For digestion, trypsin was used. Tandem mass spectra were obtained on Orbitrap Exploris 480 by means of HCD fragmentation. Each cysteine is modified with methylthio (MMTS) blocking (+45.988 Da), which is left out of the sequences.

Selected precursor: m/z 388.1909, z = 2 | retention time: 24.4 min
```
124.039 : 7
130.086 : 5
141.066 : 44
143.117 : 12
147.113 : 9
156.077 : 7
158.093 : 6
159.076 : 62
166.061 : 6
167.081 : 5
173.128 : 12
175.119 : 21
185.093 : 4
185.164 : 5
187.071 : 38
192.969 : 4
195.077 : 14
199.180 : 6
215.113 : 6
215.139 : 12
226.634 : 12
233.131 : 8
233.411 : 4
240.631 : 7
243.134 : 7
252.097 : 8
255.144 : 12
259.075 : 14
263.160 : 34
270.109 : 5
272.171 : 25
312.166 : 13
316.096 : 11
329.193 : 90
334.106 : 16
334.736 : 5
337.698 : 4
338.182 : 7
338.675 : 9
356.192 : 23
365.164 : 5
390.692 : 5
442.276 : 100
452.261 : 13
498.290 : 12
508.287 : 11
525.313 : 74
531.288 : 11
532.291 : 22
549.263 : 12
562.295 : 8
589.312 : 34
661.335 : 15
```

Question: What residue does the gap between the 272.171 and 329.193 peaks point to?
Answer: A residue mass of 57.021, that of glycine (G), matches the observed gap of 57.022.

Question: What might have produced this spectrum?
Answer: GEM(ox)LGPR [confident]

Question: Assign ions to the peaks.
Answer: 158.093 y1-NH3 | 159.076 a2 | 175.119 y1 | 187.071 b2 | 255.144 y2-NH3 | 270.109 b3-CH4SO | 272.171 y2 | 312.166 y3-NH3 | 316.096 b3-H2O | 329.193 y3 | 334.106 b3 | 356.192 p-CH4SO^2+ | 442.276 y4 | 525.313 y5-CH4SO | 589.312 y5